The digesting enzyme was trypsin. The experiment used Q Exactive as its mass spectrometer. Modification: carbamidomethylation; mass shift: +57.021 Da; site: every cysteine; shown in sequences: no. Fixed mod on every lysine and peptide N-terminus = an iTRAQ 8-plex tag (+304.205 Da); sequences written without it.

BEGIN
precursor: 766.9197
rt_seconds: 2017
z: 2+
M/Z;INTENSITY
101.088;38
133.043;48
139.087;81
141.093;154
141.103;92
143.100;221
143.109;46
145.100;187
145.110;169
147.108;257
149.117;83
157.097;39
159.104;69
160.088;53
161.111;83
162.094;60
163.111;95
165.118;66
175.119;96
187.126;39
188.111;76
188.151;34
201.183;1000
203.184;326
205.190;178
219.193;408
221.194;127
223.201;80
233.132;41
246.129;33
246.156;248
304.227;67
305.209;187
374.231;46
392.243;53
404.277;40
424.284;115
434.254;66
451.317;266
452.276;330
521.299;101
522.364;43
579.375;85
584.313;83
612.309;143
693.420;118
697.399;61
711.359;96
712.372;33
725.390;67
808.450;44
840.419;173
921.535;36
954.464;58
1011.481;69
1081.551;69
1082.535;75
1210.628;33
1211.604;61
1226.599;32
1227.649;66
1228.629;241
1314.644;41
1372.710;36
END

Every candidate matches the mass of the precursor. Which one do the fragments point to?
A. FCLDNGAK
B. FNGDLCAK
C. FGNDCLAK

It is A, FCLDNGAK.

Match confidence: secure, 99%
Peak assignments:
451.317	y1
522.364	y2
579.375	y3
693.420	y4
808.450	y5
921.535	y6
1081.551	y7
452.276	b1
612.309	b2
725.390	b3
840.419	b4
954.464	b5
1011.481	b6
1082.535	b7
424.284	a1
584.313	a2
697.399	a3
133.043	imm. C(cam)
305.209	intact tag